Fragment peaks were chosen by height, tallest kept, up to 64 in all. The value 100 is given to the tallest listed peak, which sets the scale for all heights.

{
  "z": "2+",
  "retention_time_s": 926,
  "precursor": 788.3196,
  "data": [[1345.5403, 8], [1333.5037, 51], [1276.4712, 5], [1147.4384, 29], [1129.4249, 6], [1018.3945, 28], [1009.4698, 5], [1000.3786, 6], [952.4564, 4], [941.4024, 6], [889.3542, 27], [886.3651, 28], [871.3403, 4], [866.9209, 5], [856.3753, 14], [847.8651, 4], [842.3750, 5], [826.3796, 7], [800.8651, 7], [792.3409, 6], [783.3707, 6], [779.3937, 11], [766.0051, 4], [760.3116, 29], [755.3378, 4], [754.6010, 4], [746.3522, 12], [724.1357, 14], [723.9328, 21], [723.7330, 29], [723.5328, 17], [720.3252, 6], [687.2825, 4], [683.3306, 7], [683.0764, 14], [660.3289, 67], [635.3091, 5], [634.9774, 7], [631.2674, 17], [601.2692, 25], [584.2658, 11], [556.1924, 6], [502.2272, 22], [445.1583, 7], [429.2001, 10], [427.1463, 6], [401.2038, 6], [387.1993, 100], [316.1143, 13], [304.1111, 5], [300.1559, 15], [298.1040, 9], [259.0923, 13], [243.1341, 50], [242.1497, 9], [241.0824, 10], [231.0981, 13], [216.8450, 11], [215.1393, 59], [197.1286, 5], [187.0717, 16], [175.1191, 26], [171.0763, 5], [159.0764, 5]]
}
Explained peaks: 175.1191 y(1) | 387.1993 y(3) | 502.2272 y(4) | 631.2674 y(5) | 760.3116 y(6) | 889.3542 y(7) | 1018.3945 y(8) | 1147.4384 y(9) | 1276.4712 y(10) | 1333.5037 y(11) | 243.1341 b(2) | 300.1559 b(3) | 429.2001 b(4) | 687.2825 b(6) | 871.3403 y(7)-H2O | 1000.3786 y(8)-H2O | 1129.4249 y(9)-H2O | 215.1393 a(2) | 401.2038 a(4) | 159.0764 int. EG-CO | 187.0717 int. EG | 231.0981 int. EE-CO | 241.0824 int. EE-H2O | 259.0923 int. EE | 298.1040 int. EGE-H2O | 316.1143 int. EGE | 445.1583 int. EGEE
Assignment: LEGEEEEEEDPDR (99%)
Modifications: none; Molecular formula: C62H94N16O32; Monoisotopic mass: 1574.6220 Da; Backbone bonds with an ion: 10 of 12; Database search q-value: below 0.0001; Protein match: Chromogranin-A (CHGA, P05059); Position in protein: 350-362; Organism: Bos taurus; Residues whose order the peaks leave open: L1-E2, P11-D12

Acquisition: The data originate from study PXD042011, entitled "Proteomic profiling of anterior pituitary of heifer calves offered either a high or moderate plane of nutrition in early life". Species of origin: Bos taurus. The sample: material: anterior pituitary; time: 21 weeks of age. Digest: trypsin. Setup: Q Exactive HF, HCD.